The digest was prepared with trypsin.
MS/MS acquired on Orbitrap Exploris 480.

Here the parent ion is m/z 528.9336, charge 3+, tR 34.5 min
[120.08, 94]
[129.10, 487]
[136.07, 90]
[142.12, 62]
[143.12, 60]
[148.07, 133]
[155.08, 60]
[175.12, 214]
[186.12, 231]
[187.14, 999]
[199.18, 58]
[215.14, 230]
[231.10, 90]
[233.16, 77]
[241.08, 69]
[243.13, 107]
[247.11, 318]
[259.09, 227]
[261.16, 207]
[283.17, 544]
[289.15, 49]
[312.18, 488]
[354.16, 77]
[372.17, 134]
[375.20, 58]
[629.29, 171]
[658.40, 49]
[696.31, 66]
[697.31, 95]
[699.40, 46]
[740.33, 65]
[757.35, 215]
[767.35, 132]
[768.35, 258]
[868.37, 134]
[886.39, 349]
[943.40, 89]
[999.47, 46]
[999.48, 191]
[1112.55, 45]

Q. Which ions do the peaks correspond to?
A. y1 +R at 175.12, y2 +H at 312.18, y5 +TTD at 629.29, y6 +Q at 757.35, y7 +E at 886.39, y8 +L at 999.48, y9 +L at 1112.55, b2 +TI at 215.14, b6 at 699.40, y6-NH3 at 740.33, y7-H2O at 868.37, a2 at 187.14, internal EE-CO at 231.10, internal EE-H2O at 241.08, internal IE at 243.13, internal EE at 259.09, internal IEE-H2O at 354.16, internal IEE at 372.17

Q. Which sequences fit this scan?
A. TIEELLEQTTDHR
Conf.: 0.99

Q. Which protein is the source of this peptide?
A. Interferon-induced very large GTPase 1 (Gvin1, Q80SU7), residues 323 to 335.